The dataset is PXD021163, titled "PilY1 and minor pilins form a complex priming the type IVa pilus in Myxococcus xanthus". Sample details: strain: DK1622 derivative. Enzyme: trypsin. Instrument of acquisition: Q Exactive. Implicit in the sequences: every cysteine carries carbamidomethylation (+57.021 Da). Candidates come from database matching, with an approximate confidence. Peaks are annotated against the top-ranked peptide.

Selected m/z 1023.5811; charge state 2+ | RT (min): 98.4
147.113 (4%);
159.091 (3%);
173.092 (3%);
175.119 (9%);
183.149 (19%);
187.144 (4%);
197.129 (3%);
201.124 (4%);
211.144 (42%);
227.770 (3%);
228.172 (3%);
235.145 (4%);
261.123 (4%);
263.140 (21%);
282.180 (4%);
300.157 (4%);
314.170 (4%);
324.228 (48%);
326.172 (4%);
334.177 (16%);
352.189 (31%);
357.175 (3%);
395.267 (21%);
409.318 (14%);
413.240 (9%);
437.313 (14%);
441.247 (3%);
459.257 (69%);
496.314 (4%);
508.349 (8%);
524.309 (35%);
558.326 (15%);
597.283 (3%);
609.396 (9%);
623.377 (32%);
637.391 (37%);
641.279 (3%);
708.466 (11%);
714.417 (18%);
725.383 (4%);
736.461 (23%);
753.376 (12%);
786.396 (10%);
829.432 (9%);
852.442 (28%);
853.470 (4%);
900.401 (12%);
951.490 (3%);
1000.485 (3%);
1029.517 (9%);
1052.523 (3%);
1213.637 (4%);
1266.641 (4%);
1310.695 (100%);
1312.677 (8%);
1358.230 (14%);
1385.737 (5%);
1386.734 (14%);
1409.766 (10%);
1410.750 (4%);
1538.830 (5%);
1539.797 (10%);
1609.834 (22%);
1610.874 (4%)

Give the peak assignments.
147.113 y_1 +K; 459.257 y_5; 558.326 y_6 +V; 714.417 y_8 +GV; 829.432 y_9 +D; 1029.517 y_11 +AE; 1213.637 y_13 +AL; 1310.695 y_14 +P; 1409.766 y_15 +V; 1609.834 y_17 +AE; 211.144 b_2 +IP; 324.228 b_3 +L; 437.313 b_4 +I; 508.349 b_5 +A; 637.391 b_6 +E; 736.461 b_7 +V; 441.247 y_5-H2O; 183.149 a_2; 409.318 a_4; 609.396 a_6; 708.466 a_7; 197.129 VP internal; 282.180 PAL internal; 300.157 AEV internal; 314.170 IAE internal; 326.172 EVP internal; 395.267 PLIA internal; 413.240 IAEV internal; 524.309 PLIAE internal; 623.377 PLIAEV internal

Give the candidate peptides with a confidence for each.
IPLIAEVPALAEDGVVPGGTK
Assignment confidence: confident

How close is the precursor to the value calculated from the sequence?
By calculation the m/z is 1023.5777, which means an error of +3.3 ppm.

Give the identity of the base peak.
m/z 1310.695 is assigned as y_14, that is, the last 14 residues (PALAEDGVVPGGTK), charge 1+.

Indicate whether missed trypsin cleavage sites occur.
No site was missed.